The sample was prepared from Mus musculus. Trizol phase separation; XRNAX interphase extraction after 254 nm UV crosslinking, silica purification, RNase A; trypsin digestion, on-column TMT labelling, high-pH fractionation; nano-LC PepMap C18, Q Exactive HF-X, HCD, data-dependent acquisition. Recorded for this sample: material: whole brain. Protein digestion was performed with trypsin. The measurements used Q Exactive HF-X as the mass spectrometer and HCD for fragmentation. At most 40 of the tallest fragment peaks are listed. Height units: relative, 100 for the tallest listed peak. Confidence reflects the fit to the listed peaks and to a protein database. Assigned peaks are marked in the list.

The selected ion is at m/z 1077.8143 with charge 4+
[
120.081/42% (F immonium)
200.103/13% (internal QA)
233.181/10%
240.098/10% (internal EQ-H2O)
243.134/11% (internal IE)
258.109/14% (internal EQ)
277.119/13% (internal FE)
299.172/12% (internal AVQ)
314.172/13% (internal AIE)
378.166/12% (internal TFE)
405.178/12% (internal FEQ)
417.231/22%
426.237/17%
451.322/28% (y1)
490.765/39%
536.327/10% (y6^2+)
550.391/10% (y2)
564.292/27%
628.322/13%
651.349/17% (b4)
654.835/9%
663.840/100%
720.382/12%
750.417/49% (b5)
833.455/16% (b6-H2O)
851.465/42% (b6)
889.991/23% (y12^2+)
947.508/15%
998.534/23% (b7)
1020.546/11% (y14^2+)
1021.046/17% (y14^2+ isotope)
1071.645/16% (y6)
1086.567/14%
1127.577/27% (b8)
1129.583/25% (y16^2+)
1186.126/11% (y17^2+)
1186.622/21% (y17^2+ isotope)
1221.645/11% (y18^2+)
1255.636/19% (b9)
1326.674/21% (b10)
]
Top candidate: [+304.2071]-GMGTVTFEQAIEAVQAISMFNGQFLFDRPMHVK[+304.2071], probability 90%
Modifications: a TMTpro tag on the N-terminus and a TMTpro tag on K33 | Calculated monoisotopic mass: 4307.2191 Da | Error: +2.1 ppm | Matched intensity: 66% | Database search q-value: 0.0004 | Source protein: Myelin expression factor 2 (Myef2, Q8C854) | Protein positions: 265-297 | Order not fixed by the main ion series: G1-T4, I11-Q15, S18-M19, F20-N21, G22-D27, R28-H31